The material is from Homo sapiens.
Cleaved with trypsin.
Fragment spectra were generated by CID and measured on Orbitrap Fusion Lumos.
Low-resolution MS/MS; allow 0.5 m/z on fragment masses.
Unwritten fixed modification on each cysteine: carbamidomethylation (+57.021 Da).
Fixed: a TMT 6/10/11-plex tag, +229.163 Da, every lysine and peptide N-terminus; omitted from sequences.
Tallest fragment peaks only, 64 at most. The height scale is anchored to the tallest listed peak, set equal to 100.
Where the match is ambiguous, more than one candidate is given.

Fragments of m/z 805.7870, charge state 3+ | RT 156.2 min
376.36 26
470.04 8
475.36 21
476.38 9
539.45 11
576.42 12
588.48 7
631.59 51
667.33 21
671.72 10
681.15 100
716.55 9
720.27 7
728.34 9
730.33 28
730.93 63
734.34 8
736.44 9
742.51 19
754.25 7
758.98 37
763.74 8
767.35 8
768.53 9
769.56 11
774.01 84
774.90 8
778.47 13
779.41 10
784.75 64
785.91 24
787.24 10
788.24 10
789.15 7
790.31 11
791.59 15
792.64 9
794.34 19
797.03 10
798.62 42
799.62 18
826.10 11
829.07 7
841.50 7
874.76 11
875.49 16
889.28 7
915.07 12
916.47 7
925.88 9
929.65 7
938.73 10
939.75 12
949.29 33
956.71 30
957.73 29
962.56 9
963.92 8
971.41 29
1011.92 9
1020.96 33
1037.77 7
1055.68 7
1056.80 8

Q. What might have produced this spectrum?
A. {"DHFLM(+15.99)DEQVVGTPLLVK": "99%"}

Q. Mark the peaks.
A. 376.36 y1, 475.36 y2, 588.48 y3, 798.62 y5, 956.71 y7, 1055.68 y8, 742.51 b4, 631.59 b8^2, 681.15 b9^2, 730.33 b10^2, 758.98 b11^2, 971.41 b15^2, 1020.96 b16^2, 938.73 y7-H2O, 1037.77 y8-H2O, 476.38 y2 13C, 799.62 y5 13C